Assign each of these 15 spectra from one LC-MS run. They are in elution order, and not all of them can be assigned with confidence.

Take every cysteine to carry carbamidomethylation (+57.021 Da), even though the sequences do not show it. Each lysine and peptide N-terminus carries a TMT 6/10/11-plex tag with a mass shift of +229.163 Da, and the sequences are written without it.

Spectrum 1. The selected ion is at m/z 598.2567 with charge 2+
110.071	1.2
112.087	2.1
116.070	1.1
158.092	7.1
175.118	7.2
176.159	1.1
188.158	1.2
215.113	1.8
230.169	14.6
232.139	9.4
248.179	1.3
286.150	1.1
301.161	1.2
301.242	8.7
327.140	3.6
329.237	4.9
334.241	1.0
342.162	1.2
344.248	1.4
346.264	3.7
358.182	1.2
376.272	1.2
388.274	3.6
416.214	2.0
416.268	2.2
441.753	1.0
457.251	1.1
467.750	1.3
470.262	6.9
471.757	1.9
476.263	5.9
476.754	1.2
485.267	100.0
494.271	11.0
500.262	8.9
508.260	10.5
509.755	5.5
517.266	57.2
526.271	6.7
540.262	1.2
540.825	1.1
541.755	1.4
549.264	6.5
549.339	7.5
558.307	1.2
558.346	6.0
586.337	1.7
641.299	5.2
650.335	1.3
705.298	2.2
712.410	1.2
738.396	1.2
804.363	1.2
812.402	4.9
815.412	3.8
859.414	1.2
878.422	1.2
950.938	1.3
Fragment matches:
230.169	cleaved tag
232.139	y2
301.242	a1
175.118	y1
158.092	y1-NH3
549.264	p-H3PO4^2+
329.237	b1
388.274	a2
416.268	b2
112.087	R-NH3 immonium
215.113	y2-NH3
586.337	b4-CH4SO
650.335	b4
301.161	y3-H3PO4
Sequence: VSM(ox)SM(ox)S(ph)GR 0.95
Explained intensity: 20%
Species: Chlamydomonas reinhardtii

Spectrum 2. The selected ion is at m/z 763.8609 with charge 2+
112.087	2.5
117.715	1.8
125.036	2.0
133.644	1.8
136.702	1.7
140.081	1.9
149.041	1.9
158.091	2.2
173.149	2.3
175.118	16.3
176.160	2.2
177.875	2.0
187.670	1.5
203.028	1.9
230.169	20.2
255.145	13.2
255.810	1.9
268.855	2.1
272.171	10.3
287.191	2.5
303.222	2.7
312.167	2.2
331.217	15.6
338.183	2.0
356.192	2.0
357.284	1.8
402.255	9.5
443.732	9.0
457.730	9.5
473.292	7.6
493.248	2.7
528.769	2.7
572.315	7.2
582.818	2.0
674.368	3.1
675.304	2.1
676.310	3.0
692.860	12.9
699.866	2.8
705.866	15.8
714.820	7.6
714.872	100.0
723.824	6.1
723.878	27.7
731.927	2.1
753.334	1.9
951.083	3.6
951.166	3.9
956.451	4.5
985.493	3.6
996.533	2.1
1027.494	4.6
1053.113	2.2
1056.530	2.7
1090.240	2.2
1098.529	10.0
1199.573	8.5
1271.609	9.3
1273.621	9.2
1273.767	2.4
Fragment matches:
714.872	p-H3PO4^2+
230.169	cleaved tag
175.118	y1
331.217	b1
255.145	y2-NH3
272.171	y2
1098.529	y14-H3PO4
402.255	b2
473.292	b3
572.315	y6
1027.494	y13-H3PO4
956.451	y12-H3PO4
985.493	b11-H3PO4
674.368	b6
303.222	a1
1056.530	b12-H3PO4
112.087	R-NH3 immonium
158.091	y1-NH3
356.192	y3-NH3
Sequence: TAASGGGGS(ph)GAATPR 0.90 or TAAS(ph)GGGGSGAATPR 0.05
The fragments leave the site open.
Explained intensity: 56%
Species: Chlamydomonas reinhardtii

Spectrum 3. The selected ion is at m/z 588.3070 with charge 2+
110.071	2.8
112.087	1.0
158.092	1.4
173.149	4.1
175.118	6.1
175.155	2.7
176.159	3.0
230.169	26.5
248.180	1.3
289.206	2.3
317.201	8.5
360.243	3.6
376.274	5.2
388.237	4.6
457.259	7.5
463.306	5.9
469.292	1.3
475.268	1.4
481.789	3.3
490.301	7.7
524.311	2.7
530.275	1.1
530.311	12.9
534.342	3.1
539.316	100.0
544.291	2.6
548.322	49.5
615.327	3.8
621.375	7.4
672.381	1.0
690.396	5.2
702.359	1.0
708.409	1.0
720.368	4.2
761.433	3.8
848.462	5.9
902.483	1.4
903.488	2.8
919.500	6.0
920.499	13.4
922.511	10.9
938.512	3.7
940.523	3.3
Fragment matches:
539.316	p-H3PO4^2+
230.169	cleaved tag
317.201	b1
457.259	b3-H3PO4
621.375	y4
463.306	y2
376.274	y1
690.396	y5-H3PO4
388.237	b2
615.327	b5-H3PO4
761.433	y6-H3PO4
360.243	a2
534.342	y3
544.291	b4-H3PO4
289.206	a1
702.359	b6-H3PO4
Sequence: SAS(ph)SASK 0.80 or SASS(ph)ASK 0.15
The fragments leave the site open.
Species: Chlamydomonas reinhardtii

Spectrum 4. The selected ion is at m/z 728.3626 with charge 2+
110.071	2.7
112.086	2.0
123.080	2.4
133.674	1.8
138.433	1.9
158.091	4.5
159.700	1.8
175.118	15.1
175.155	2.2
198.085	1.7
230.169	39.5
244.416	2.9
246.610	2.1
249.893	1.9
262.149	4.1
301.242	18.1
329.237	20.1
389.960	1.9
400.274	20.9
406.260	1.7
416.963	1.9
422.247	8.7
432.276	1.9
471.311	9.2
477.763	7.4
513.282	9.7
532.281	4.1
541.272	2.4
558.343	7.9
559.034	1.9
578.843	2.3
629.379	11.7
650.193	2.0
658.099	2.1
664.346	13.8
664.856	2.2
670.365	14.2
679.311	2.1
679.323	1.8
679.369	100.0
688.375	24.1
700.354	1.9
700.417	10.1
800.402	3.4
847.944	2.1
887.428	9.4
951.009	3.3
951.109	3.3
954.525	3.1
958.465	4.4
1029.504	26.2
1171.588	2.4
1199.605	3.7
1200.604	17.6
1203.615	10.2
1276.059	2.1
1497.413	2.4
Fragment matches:
679.369	p-H3PO4^2+
230.169	cleaved tag
1029.504	y12-H3PO4
400.274	b2
329.237	b1
301.242	a1
175.118	y1
629.379	b5
700.417	b6
887.428	y10-H3PO4
471.311	b3
558.343	b4
158.091	y1-NH3
958.465	y11-H3PO4
262.149	y2
532.281	y5
800.402	y9-H3PO4
954.525	b9-H3PO4
112.086	R-NH3 immonium
Sequence: VAASAAGS(ph)QAASR 0.99
Explained intensity: 65%
Species: Chlamydomonas reinhardtii

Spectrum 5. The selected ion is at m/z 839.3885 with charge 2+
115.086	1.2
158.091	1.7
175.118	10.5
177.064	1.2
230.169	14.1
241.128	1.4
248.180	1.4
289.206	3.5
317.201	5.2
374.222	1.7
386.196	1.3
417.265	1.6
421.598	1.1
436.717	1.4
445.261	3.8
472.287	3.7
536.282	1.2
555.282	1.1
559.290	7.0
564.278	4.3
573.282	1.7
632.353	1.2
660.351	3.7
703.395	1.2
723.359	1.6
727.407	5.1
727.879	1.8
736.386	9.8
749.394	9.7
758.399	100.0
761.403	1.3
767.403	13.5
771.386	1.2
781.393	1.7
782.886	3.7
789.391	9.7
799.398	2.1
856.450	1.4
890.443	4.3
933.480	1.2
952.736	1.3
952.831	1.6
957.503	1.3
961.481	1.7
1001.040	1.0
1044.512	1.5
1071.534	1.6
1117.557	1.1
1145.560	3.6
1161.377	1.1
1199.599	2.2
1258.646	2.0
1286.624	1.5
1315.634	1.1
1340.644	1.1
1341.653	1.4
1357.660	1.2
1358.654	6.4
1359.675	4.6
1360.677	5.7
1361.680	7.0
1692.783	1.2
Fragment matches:
230.169	cleaved tag
175.118	y1
789.391	b6
317.201	b1
890.443	b7
445.261	b3
660.351	b5
472.287	y4-CH4SO
1145.560	b10-H3PO4
289.206	a1
1258.646	b11-H3PO4
158.091	y1-NH3
374.222	b2
961.481	b8
417.265	a3
1044.512	b9-H3PO4
536.282	y4
632.353	a5
933.480	a8
771.386	b6-H2O
Sequence: SGANTETAT(ph)TLM(ox)R 0.95
Explained intensity: 26%
Species: Chlamydomonas reinhardtii

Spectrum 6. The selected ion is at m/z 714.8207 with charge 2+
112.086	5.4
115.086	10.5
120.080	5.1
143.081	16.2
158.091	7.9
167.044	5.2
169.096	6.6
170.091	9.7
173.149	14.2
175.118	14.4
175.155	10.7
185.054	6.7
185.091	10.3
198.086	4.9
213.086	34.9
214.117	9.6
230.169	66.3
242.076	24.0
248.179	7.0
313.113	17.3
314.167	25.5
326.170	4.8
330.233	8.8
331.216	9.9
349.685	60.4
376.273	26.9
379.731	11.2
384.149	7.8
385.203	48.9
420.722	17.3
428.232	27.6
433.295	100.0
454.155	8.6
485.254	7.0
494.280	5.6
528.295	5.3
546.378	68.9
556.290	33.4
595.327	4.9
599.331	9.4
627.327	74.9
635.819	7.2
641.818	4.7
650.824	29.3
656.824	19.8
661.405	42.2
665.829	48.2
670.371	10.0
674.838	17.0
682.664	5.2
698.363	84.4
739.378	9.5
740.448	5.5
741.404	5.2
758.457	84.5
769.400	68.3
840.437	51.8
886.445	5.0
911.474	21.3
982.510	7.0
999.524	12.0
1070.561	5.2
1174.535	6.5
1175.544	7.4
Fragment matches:
230.169	cleaved tag
665.829	p-H3PO4^2+
175.118	y1
331.216	b1
739.378	b5
158.091	y1-NH3
494.280	b2
112.086	R-NH3 immonium
120.080	F immonium
886.445	b6
595.327	b3
Sequence: TYTGSFSS(ph)GGR 0.45 or TYTGSFS(ph)SGGR 0.45
The fragments leave the site open.
Species: Chlamydomonas reinhardtii

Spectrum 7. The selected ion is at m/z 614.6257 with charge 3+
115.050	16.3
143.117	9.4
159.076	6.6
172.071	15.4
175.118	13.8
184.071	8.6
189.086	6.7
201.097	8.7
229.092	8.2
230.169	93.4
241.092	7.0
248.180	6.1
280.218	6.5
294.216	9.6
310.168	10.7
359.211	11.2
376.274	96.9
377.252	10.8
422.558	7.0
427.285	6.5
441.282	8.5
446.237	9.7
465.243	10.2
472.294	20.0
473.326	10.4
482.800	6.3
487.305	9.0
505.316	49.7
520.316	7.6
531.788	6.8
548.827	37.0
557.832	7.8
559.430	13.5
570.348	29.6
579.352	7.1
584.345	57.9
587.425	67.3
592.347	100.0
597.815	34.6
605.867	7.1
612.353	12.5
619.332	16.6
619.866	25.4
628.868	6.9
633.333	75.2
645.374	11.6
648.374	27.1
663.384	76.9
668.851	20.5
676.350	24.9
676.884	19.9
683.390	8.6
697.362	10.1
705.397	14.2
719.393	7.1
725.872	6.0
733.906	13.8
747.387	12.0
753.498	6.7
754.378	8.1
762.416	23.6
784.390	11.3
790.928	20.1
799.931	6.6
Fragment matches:
230.169	cleaved tag
676.350	b4
472.294	b2
619.332	b3
175.118	y1
612.353	b4-CH4SO
747.387	b5
784.390	y7-H3PO4
359.211	b1
683.390	b5-CH4SO
719.393	a5
Sequence: EIM(ox)GAVNPNS(ph)TVER 0.55 or EIM(ox)GAVNPNST(ph)VER 0.35
The fragments leave the site open.
Species: Chlamydomonas reinhardtii

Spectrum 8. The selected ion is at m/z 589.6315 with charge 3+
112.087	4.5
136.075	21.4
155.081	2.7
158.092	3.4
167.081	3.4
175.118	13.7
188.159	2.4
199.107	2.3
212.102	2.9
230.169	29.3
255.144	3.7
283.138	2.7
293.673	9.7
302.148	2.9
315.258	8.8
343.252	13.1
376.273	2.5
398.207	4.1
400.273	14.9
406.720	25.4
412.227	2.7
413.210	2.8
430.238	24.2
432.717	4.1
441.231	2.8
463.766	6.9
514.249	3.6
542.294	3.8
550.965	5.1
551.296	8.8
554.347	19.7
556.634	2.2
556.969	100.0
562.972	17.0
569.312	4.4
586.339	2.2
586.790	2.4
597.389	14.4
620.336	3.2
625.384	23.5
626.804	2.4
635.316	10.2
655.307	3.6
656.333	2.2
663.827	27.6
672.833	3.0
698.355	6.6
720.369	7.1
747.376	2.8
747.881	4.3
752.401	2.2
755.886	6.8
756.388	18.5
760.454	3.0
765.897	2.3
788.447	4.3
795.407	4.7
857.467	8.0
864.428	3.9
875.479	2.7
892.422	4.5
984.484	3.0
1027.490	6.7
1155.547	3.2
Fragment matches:
556.969	p-H3PO4^3+
230.169	cleaved tag
663.827	y13-H3PO4^2+
406.720	y7^2+
430.238	y4
625.384	b5
136.075	Y immonium
554.347	b4
400.273	b2
597.389	a5
175.118	y1
343.252	b1
635.316	y12-H3PO4^2+
293.673	y5^2+
315.258	a1
857.467	b7-H3PO4
698.355	y6-NH3
795.407	y7-NH3
112.087	R-NH3 immonium
569.312	y5-NH3
788.447	b6
398.207	y7-NH3^2+
158.092	y1-NH3
620.336	b10-H3PO4^2+
760.454	a6
212.102	internal GPG
413.210	y4-NH3
441.231	y8-H3PO4^2+
155.081	internal GP
283.138	internal GPGA
412.227	y4-H2O
586.790	y11-H3PO4^2+
199.107	internal PT
586.339	y5
Sequence: LGPGAYS(ph)PERPTGR 0.99
Explained intensity: 74%
Species: Chlamydomonas reinhardtii

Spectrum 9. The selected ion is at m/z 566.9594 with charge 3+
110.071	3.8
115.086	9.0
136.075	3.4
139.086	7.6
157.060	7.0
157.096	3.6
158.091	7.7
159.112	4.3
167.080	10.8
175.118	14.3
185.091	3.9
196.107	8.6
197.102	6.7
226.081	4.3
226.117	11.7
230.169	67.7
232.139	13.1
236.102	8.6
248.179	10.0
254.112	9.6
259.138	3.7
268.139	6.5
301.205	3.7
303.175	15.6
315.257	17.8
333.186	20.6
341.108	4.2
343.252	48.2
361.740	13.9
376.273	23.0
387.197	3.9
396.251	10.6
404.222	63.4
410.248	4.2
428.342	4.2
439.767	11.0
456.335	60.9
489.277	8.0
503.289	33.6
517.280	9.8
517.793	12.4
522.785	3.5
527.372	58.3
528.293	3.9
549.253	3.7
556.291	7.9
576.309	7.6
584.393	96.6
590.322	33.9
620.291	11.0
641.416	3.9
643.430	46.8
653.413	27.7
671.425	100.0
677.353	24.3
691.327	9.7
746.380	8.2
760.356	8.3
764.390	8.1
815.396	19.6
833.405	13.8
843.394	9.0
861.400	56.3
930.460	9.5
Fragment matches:
671.425	b5
584.393	b4
230.169	cleaved tag
404.222	y4
456.335	b2
527.372	b3
343.252	b1
643.430	a5
590.322	y6
503.289	y5
653.413	b5-H2O
677.353	y7
333.186	y3
315.257	a1
833.405	y9-H3PO4
167.080	internal SP-H2O
930.460	y10-H3PO4
746.380	y8-H2O
764.390	y8
158.091	y3-H2O^2+
428.342	a2
387.197	y4-NH3
185.091	internal SP
259.138	y2-NH3
157.096	internal SP-CO
Sequence: LLAGSPS(ph)SSSVAGRT 0.80 or LLAGSPSS(ph)SSVAGRT 0.20
The fragments leave the site open.

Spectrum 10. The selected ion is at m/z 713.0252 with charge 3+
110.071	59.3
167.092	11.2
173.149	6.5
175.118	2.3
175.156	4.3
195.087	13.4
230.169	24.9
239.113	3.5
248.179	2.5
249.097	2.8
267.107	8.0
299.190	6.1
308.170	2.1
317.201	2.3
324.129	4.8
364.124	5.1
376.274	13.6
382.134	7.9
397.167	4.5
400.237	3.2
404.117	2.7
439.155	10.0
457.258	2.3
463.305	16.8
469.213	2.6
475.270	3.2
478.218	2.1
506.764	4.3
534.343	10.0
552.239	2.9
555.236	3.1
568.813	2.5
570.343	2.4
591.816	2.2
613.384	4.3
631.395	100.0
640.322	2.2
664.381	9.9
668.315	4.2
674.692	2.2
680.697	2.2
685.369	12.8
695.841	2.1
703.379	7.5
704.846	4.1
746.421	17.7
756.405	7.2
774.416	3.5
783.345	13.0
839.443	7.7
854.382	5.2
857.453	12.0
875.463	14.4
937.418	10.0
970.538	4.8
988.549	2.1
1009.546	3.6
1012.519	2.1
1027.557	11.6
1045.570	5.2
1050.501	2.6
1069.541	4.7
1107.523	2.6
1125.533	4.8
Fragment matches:
631.395	y4
110.071	H immonium
230.169	cleaved tag
746.421	y5
463.305	y2
875.463	y6
376.274	y1
195.087	internal GH
783.345	b5
685.369	b5-H3PO4
857.453	b7-H3PO4
1027.557	b9-H3PO4
167.092	internal GH-CO
439.155	internal GHED
534.343	y3
937.418	b7-H2O
267.107	internal HE
382.134	internal HED
756.405	b6-H3PO4
854.382	b6
364.124	internal HED-H2O
1125.533	b9
324.129	internal GHE
970.538	b8-H3PO4
1069.541	y8
397.167	b1
506.764	y7^2+
613.384	y4-H2O
668.315	b4
704.846	b12-H3PO4^2+
239.113	internal HE-CO
400.237	b2-H3PO4
555.236	b3
249.097	internal HE-H2O
1050.501	b8-H2O
1107.523	b9-H2O
570.343	b4-H3PO4
457.258	b3-H3PO4
591.816	y9^2+
640.322	a4
1012.519	y7
308.170	internal LGH
Sequence: S(ph)TGLDATLGHEDPASK 0.85 or ST(ph)GLDATLGHEDPASK 0.15
The fragments leave the site open.
Explained intensity: 84%
Species: Chlamydomonas reinhardtii

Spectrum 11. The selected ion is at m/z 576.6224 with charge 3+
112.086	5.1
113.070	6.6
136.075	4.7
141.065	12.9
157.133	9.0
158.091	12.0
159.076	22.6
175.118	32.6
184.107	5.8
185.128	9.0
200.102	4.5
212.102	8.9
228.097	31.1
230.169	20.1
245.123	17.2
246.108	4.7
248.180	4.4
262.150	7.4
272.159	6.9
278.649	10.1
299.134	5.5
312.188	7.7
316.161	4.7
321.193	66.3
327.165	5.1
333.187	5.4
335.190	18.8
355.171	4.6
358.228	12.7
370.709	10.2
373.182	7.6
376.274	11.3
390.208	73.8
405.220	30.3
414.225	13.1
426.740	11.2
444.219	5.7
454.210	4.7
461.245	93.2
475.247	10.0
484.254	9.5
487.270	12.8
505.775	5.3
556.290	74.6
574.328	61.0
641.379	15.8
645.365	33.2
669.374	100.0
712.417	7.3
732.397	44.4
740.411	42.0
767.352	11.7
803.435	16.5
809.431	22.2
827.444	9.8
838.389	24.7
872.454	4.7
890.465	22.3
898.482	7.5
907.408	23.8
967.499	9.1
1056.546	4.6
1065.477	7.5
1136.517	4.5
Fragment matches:
669.374	b4-H3PO4
461.245	y5
556.290	b3-H3PO4
390.208	y4
574.328	y6
732.397	y8
740.411	b5-H3PO4
645.365	y7
175.118	y1
228.097	internal SAS-H2O
838.389	b5
907.408	b6-H2O
159.076	internal AS
890.465	y10
230.169	cleaved tag
245.123	y2-NH3
803.435	y9
141.065	internal AS-H2O
487.270	b2
358.228	b1
158.091	y1-NH3
767.352	b4
827.444	b6-H3PO4
185.128	internal LA
157.133	internal LA-CO
373.182	y4-NH3
1065.477	b8-H2O
898.482	b7-H3PO4
262.150	y2
272.159	internal LAS
444.219	y5-NH3
333.187	y3
112.086	R-NH3 immonium
872.454	y10-H2O
316.161	y3-NH3
246.108	internal SAS
1056.546	b9-H3PO4
1136.517	b9-H2O
200.102	internal AGA
Sequence: QES(ph)LASASALAGASR 0.99
Explained intensity: 75%
Species: Chlamydomonas reinhardtii

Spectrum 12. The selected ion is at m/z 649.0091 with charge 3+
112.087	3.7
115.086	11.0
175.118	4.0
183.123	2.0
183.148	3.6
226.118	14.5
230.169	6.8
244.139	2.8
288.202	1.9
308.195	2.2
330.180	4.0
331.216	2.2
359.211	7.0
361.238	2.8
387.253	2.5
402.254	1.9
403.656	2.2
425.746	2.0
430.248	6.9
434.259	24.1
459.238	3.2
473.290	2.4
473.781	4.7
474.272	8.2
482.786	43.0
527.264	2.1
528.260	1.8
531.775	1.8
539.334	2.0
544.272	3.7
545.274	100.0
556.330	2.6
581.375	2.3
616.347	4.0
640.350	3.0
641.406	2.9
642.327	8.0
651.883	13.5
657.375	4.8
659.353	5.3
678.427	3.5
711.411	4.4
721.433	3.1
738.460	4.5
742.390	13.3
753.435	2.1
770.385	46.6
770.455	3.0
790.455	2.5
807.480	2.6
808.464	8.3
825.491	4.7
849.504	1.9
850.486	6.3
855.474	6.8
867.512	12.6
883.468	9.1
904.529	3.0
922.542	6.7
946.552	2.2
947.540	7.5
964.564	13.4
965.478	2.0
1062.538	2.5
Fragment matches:
545.274	b3
770.385	b5
482.786	y9-H3PO4^2+
434.259	y8-H3PO4^2+
226.118	internal PQ
651.883	y12-H3PO4^2+
964.564	y9-H3PO4
742.390	a5
867.512	y8-H3PO4
883.468	b6
642.327	b4
359.211	b1
430.248	b2
855.474	a6
230.169	cleaved tag
657.375	y6-H3PO4
616.347	p-H3PO4^3+
175.118	y1
112.087	R-NH3 immonium
770.455	y7-H3PO4
244.139	y2-H3PO4
556.330	y5-H3PO4
1062.538	y9
308.195	internal LPP
331.216	a1
527.264	b3-H2O
402.254	a2
531.775	y9^2+
Sequence: EADPQLPPLTGVRS(ph)R 0.95
Explained intensity: 73%
Species: Chlamydomonas reinhardtii

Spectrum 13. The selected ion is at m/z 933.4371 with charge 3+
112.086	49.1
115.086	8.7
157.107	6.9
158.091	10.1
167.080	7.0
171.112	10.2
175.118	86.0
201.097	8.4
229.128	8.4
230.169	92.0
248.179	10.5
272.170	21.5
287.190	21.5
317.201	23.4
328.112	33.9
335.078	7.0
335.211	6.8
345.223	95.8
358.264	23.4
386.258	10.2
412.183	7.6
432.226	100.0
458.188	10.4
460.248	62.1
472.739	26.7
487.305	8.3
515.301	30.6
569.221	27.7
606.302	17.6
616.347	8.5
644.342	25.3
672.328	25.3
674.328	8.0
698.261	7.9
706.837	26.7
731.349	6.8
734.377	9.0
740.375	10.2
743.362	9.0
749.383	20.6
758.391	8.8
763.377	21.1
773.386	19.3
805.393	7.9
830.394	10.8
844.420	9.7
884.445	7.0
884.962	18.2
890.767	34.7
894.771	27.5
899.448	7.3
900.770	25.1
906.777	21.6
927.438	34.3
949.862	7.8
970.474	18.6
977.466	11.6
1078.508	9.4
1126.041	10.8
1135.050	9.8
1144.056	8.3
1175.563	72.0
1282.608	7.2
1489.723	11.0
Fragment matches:
432.226	b2
345.223	y3
230.169	cleaved tag
175.118	y1
1175.563	y11
460.248	y4
112.086	R-NH3 immonium
328.112	internal PDD
472.739	b9^2+
706.837	b14-H3PO4^2+
672.328	y6
900.770	p-H3PO4^3+
317.201	b1
763.377	b15-H3PO4^2+
606.302	b12-H3PO4^2+
977.466	y9
1489.723	y14
830.394	y8
171.112	internal VA
158.091	y1-NH3
1135.050	y24-H3PO4^2+
1078.508	y10
743.362	y7
229.128	y2-NH3
674.328	b6
157.107	y1-H2O
731.349	b7
Sequence: SDGAGGGGRPST(ph)SNLPTFSAPDDVAR 0.65 or SDGAGGGGRPS(ph)TSNLPTFSAPDDVAR 0.35
The fragments leave the site open.
Species: Chlamydomonas reinhardtii

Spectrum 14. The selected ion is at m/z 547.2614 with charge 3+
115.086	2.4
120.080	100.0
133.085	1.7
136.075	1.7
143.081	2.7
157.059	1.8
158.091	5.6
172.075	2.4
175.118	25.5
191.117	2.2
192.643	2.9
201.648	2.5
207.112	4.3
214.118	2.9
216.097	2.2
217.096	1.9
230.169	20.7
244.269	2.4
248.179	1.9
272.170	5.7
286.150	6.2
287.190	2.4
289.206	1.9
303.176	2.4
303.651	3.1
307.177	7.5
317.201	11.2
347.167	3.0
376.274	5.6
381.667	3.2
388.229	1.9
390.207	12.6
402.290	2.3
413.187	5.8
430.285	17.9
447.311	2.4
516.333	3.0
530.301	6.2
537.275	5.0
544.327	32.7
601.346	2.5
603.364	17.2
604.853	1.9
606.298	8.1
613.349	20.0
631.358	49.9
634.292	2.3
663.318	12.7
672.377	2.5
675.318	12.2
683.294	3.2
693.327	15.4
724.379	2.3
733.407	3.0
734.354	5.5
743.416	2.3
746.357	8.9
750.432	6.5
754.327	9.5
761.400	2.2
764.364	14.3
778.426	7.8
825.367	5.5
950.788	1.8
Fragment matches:
120.080	F immonium
631.358	b4
544.327	b3
175.118	y1
230.169	cleaved tag
613.349	b4-H2O
430.285	b2
603.364	a4
693.327	y6-H3PO4
764.364	y7-H3PO4
390.207	y3
317.201	b1
606.298	y5-H3PO4
778.426	b5
750.432	a5
286.150	y2-NH3
158.091	y1-NH3
537.275	y4
303.651	y5-H3PO4^2+
516.333	a3
347.167	y6-H3PO4^2+
303.176	y2
402.290	a2
216.097	internal SQ
761.400	b5-NH3
289.206	a1
Sequence: SINSFASS(ph)FSQR 0.95
Explained intensity: 72%
Species: Chlamydomonas reinhardtii

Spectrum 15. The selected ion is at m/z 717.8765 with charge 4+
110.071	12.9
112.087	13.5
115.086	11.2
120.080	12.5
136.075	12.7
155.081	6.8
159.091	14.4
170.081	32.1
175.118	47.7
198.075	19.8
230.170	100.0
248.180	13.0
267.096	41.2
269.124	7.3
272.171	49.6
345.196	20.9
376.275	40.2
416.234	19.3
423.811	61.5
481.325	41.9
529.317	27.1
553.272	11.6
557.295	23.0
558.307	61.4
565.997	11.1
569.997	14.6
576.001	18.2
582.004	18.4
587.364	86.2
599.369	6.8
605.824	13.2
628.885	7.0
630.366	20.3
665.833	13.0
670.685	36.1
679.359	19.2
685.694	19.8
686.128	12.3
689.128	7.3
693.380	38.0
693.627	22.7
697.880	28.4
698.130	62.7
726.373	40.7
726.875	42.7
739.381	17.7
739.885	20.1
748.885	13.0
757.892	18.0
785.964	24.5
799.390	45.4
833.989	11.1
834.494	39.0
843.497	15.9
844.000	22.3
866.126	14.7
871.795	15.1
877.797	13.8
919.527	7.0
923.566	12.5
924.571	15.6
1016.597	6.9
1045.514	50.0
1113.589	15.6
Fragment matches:
230.170	cleaved tag
587.364	y6^2+
423.811	y3^2+
1045.514	b7
799.390	b12-H3PO4^2+
481.325	y4^2+
376.275	y1
693.380	p-H3PO4^4+
529.317	b3
693.627	p-H3PO4^4+ M+1
345.196	b1
630.366	b4
416.234	b2
159.091	W immonium
112.087	R-NH3 immonium
665.833	b9^2+
628.885	y7-H3PO4^2+
Sequence: DALTWNDERPST(ph)PDDIKK 0.95 or DALTWNDERPS(ph)TPDDIKK 0.05
The fragments leave the site open.
Explained intensity: 38%
Species: Chlamydomonas reinhardtii

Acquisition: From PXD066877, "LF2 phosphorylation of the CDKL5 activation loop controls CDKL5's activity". Sample source (organism): Chlamydomonas reinhardtii. Proteins were subjected to digestion with trypsin. The experiment used HCD for fragmentation.